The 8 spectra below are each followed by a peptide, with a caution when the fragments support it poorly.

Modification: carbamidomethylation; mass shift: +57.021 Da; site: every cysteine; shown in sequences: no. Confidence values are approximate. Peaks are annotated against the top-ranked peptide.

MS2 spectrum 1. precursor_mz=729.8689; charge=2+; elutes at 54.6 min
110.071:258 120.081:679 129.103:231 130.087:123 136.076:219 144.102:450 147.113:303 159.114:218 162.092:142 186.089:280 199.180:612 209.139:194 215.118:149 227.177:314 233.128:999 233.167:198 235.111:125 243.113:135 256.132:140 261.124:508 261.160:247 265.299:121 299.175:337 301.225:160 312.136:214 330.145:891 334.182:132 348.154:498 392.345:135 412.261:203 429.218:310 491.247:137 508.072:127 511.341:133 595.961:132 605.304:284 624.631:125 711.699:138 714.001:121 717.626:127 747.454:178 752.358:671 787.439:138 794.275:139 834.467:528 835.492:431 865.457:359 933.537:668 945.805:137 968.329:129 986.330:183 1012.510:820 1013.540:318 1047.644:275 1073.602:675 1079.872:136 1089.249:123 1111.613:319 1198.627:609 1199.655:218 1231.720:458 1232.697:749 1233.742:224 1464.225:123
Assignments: 147.113 [y1 +K], 491.247 [y4 +TEN], 752.358 [y6 +FN], 1012.510 [y8 +FL], 261.124 [b2 +[Acetyl]-AF], 348.154 [b3 +S], 129.103 [y1-H2O], 130.087 [y1-NH3], 243.113 [b2-H2O], 330.145 [b3-H2O], 429.218 [b4-H2O], 233.128 [a2], 120.081 [imm F]
Candidate: [Acetyl]-AFSVFLFNTENK
Confidence: high
Other candidates: none
Formula: C69H99N15O20 | Monoisotopic mass: 1457.7191 Da | From protein: Isopentenyl-diphosphate Delta-isomerase 1 (IDI1, Q13907) | Residues: 53-64

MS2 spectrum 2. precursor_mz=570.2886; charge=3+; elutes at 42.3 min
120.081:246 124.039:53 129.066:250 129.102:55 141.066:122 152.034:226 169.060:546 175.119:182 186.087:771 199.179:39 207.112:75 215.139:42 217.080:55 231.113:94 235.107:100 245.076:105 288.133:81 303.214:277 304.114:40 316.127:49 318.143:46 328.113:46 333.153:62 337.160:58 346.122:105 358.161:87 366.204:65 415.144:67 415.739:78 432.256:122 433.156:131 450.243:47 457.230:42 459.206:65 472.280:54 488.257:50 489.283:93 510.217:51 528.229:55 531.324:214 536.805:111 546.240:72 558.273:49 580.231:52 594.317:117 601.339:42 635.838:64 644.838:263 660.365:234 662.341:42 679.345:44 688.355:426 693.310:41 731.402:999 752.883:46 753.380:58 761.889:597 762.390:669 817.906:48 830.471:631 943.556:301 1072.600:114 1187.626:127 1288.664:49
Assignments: 175.119 [y1 +R], 303.214 [y2 +K], 432.256 [y3 +E], 531.324 [y4 +V], 660.365 [y5 +E], 731.402 [y6 +A], 366.204 [y6++], 830.471 [y7 +V], 415.739 [y7++], 943.556 [y8 +L], 472.280 [y8++], 1072.600 [y9 +E], 536.805 [y9++], 1187.626 [y10 +D], 594.317 [y10++], 1288.664 [y11 +T], 644.838 [y11++], 688.355 [y12++ +S], 761.889 [y13++ +F], 186.087 [b2 +GQ], 333.153 [b3 +F], 635.838 [y11-H2O++], 679.345 [y12-H2O++], 752.883 [y13-H2O++], 753.380 [y13-NH3++], 169.060 [b2-NH3], 316.127 [b3-NH3], 207.112 [int. FS-CO], 217.080 [int. TD], 235.107 [int. FS], 245.076 [int. DE], 304.114 [int. STD], 328.113 [int. TDE-H2O], 346.122 [int. TDE], 358.161 [int. DEL], 433.156 [int. STDE], 457.230 [int. DELV], 459.206 [int. TDEL], 120.081 [imm F], 762.390 [y13++ isotope]
Candidate: GQFSTDELVAEVEKR as its M+1 isotope
Confidence: fairly high
Other candidates: none
Formula: C73H118N20O27 | Monoisotopic mass: 1706.8475 Da

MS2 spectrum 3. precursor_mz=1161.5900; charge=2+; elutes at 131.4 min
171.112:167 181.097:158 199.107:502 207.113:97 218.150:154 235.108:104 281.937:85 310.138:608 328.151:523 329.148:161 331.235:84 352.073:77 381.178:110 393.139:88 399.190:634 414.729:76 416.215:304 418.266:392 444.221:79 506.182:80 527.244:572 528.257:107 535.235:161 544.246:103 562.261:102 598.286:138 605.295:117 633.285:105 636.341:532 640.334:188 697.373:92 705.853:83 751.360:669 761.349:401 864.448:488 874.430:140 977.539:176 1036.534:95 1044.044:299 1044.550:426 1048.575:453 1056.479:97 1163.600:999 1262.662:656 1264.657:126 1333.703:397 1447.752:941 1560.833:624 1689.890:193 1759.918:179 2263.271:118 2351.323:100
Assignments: 218.150 [y2 +AK], 331.235 [y3 +L], 418.266 [y4 +S], 636.341 [y6 +SM], 751.360 [y7 +D], 864.448 [y8 +I], 977.539 [y9 +L], 1048.575 [y10 +A], 1163.600 [y11 +D], 1262.662 [y12 +V], 1333.703 [y13 +A], 1447.752 [y14 +N], 1560.833 [y15 +L], 1759.918 [y17 +AQ], 1044.044 [y20++ +PTE], 235.108 [b2 +YA], 562.261 [b5 +PTE], 633.285 [b6 +A], 761.349 [b7 +Q], 874.430 [b8 +L], 544.246 [b5-H2O], 207.113 [a2], 605.295 [a6], 171.112 [int. AV], 181.097 [int. PT-H2O], 199.107 [int. PT], 310.138 [int. PTE-H2O], 328.151 [int. PTE], 329.148 [int. EAQ], 399.190 [int. APTE], 527.244 [int. PTEAQ], 640.334 [int. PTEAQL], 1044.550 [y20++ isotope]
Candidate: YAPTEAQLNAVDALIDSMSLAK as its M+1 isotope
Confidence: fairly high
Other candidates: none
Formula: C101H165N25O35S | Monoisotopic mass: 2320.1621 Da | From protein: X-ray repair cross-complementing protein 5 (XRCC5, P13010) | Residues: 444-465

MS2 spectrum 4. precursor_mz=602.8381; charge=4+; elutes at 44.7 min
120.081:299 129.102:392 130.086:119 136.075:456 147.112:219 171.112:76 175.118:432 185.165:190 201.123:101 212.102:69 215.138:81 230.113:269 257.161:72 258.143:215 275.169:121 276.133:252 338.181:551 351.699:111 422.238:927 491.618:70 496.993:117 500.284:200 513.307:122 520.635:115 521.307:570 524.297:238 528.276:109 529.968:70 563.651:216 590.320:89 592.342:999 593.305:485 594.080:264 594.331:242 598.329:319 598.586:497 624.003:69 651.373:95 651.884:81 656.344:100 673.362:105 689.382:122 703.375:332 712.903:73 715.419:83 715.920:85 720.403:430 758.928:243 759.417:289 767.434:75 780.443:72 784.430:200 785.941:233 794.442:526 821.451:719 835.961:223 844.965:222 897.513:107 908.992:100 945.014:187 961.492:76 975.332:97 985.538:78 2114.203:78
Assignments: 147.112 [y1 +K], 275.169 [y2 +Q], 422.238 [y3 +F], 521.307 [y4 +V], 592.342 [y5 +A], 720.403 [y6 +Q], 821.451 [y7 +T], 528.276 [b4], 656.344 [b5 +Q], 784.430 [b6 +K], 897.513 [b7 +L], 513.307 [b8++ +K], 651.373 [b10++ +LY], 715.419 [b11++ +Q], 758.928 [b12++ +S], 794.442 [b13++ +A], 529.968 [b13+++], 844.965 [b14++ +T], 563.651 [b14+++], 908.992 [b15++ +Q], 129.102 [y1-H2O], 130.086 [y1-NH3], 257.161 [y2-H2O], 258.143 [y2-NH3], 703.375 [y6-NH3], 961.492 [y9-H2O], 785.941 [b13-NH3++], 835.961 [b14-H2O++], 985.538 [b17-NH3++], 215.138 [a2], 500.284 [a4], 598.329 [precursor-H2O++++], 598.586 [precursor-NH3++++], 171.112 [int. AV], 212.102 [int. TQ-H2O], 230.113 [int. TQ], 276.133 [int. FQ], 120.081 [imm F], 136.075 [imm Y], 715.920 [b11++ isotope]
Candidate: LEREQKLKLYQSATQAVFQK
Confidence: high
Other candidates: none
Formula: C108H178N30O32 | Monoisotopic mass: 2407.3223 Da | From protein: Geranylgeranyl transferase type-2 subunit alpha (RABGGTA, Q92696) | Residues: 19-38

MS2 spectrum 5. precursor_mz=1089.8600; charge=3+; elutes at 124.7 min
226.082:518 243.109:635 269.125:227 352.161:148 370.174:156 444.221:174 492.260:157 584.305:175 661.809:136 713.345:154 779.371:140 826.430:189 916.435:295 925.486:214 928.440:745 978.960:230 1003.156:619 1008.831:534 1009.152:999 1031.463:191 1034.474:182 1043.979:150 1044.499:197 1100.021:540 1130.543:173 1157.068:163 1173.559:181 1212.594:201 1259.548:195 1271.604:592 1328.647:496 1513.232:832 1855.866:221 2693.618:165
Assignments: 492.260 [y4], 779.371 [y7 +ATD], 916.435 [y8 +H], 1031.463 [y9 +D], 1130.543 [y10 +V], 1855.866 [y17], 928.440 [y17++], 978.960 [y18++ +T], 1100.021 [y20++ +LE], 1271.604 [y23++ +TEI], 1008.831 [y28+++], 243.109 [b2 +NQ], 1034.474 [y19-H2O++], 226.082 [b2-NH3], 269.125 [int. PGN], 352.161 [int. VDH], 370.174 [int. PGNT], 584.305 [int. PGNTLT]
Candidate: NQPGNTLTEILETPATAQQEVDHATDMVSR as its M+1 isotope
Confidence: low
Other candidates: NQPGN[Deamidated]TLTEILETPATAQQEVDHATDMVSR, very low
From protein: Ras GTPase-activating-like protein IQGAP2 (IQGAP2, Q13576) | Residues: 1313-1342

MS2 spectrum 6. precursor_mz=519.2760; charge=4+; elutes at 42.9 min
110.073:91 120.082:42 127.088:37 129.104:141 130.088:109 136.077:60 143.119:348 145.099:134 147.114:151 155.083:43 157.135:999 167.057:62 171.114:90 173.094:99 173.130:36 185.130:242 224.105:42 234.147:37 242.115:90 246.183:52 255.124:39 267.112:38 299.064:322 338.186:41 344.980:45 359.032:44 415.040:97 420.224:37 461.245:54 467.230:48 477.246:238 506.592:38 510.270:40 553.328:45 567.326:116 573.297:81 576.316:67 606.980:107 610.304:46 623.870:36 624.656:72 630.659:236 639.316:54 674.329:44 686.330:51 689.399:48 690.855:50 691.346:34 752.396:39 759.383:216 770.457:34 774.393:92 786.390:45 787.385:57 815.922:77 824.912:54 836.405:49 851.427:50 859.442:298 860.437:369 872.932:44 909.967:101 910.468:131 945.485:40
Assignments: 147.114 [y1 +K], 690.855 [y11++], 759.383 [y12++ +H], 506.592 [y12+++], 815.922 [y13++ +L], 859.442 [y14++ +S], 573.297 [y14+++], 909.967 [y15++ +T], 606.980 [y15+++], 945.485 [y16++ +A], 630.659 [y16+++], 185.130 [b2 +AI], 129.104 [y1-H2O], 130.088 [y1-NH3], 157.135 [a2], 145.099 [int. AT-CO], 155.083 [int. AT-H2O], 173.094 [int. AT], 267.112 [int. HE], 338.186 [int. SLH], 467.230 [int. SLHE], 110.073 [imm H], 910.468 [y15++ isotope]
Candidate: AIATSLHEICSKIM[Oxidation]AERK
Confidence: fairly high
Other candidates: none
Formula: C87H152N26O28S2 | Monoisotopic mass: 2073.0711 Da | From protein: Amyloid beta precursor protein binding family B member 2 (APBB2, Q92870) | Residues: 536-553

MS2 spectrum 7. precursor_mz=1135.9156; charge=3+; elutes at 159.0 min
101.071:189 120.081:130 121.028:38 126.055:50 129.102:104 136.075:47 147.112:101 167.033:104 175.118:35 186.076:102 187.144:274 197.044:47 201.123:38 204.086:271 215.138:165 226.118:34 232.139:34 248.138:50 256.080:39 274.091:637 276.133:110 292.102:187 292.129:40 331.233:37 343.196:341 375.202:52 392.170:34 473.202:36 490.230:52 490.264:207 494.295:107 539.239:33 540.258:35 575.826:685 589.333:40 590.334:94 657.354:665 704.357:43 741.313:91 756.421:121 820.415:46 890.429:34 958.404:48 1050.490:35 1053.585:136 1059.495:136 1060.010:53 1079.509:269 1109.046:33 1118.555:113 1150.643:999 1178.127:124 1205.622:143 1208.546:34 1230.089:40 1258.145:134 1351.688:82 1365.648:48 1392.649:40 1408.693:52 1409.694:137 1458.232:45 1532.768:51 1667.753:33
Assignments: 147.112 [y1 +K], 331.233 [y3 +LA], 657.354 [y7], 756.421 [y8 +V], 1053.585 [y11 +PTV], 1150.643 [y12 +P], 575.826 [y12++], 1178.127 [y23++], 1258.145 [y24++ +C], 1408.693 [y26++ +DW], 1458.232 [y27++ +V], 215.138 [b2 +TI], 343.196 [b3 +Q], 490.264 [b4 +F], 589.333 [b5 +V], 704.357 [b6 +D], 890.429 [b7 +W], 129.102 [y1-H2O], 201.123 [y2-NH3], 187.144 [a2], 226.118 [int. QP], 248.138 [int. QF-CO], 276.133 [int. QF], 292.129 [int. YQ], 375.202 [int. QFV], 490.230 [int. QFVD], 494.295 [int. PPTVV], 101.071 [imm Q], 120.081 [imm F], 136.075 [imm Y], 590.334 [b5 isotope]
Candidate: TIQFVDWCPTGFKVGINYQPPTVVPGGDLAK as its M+1 isotope
Confidence: fairly high
Other candidates: none
Formula: C158H238N38O44S | Monoisotopic mass: 3403.7275 Da

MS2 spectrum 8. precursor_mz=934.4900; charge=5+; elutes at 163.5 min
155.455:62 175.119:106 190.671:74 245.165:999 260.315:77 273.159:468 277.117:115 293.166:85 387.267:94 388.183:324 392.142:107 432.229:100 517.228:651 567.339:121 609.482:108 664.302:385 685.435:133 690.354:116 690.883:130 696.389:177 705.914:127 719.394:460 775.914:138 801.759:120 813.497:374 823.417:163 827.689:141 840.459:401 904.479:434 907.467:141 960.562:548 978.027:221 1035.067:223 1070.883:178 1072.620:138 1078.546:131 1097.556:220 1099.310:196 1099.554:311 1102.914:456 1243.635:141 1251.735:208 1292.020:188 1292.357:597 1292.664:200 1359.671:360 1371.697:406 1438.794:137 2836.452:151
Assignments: 175.119 [y1 +R], 387.267 [y3 +LV], 685.435 [y6 +NAL], 813.497 [y7 +Q], 960.562 [y8 +F], 1251.735 [y10 +YK], 690.883 [y11++ +E], 719.394 [y12++ +G], 904.479 [y15++ +EQL], 978.027 [y16++ +F], 1359.671 [b11-NH3], 392.142 [int. FDE]
Candidate: [Carbamyl]-VFDEFKPLVEEPQNLIKQNCELFEQLGEYKFQNALLVR
Confidence: fairly high
Other candidates: none
Formula: C213H327N53O63S | Monoisotopic mass: 4667.3734 Da | From protein: Albumin (ALB, P02768) | Residues: 397-434

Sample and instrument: The material is from Homo sapiens. The protease used was trypsin. Fragmentation type: HCD.